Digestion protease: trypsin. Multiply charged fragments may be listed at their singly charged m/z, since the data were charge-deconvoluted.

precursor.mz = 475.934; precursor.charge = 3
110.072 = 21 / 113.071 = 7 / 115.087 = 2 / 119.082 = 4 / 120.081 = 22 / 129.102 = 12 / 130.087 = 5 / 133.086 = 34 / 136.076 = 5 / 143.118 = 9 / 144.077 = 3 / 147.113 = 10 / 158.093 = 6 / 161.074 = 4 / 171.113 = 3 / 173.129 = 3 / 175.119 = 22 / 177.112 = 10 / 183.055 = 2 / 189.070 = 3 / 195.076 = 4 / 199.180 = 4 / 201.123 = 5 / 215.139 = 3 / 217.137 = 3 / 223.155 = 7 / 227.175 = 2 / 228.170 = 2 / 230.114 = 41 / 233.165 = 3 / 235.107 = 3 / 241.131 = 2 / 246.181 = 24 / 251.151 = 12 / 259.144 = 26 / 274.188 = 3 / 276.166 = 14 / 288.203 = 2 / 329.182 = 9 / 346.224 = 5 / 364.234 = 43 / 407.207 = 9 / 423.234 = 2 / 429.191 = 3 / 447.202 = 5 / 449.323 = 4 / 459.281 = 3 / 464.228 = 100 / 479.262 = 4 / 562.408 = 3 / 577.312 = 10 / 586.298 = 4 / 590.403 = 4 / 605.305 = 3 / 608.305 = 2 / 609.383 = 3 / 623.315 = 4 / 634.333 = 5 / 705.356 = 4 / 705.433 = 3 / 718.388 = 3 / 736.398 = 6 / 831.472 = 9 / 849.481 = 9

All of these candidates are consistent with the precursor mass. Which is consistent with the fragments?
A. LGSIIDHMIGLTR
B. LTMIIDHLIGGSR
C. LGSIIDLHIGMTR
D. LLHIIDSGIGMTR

Result: D, LLHIIDSGIGMTR. Tally of matched b and y ions: 4 for A, 2 for B, 7 for C and 11 for D.

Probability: 99%
Labelled peaks: imm(H) = 110.07, internal-GI-CO = 143.12, y1-NH3 = 158.09, internal-GM-CO = 161.07, internal-GI = 171.11, y1 = 175.12, internal-GM = 189.07, a2 = 199.18, internal-LH-CO = 223.16, b2 = 227.18, internal-LH = 251.15, y2 = 276.17, b3-H2O = 346.22, b3 = 364.23, y3 = 407.21, y4-NH3 = 447.20, y4 = 464.23, internal-HIID = 479.26, a5 = 562.41, y5 = 577.31, b5 = 590.40, y6 = 634.33, b6 = 705.43, b8-H2O = 831.47, b8 = 849.48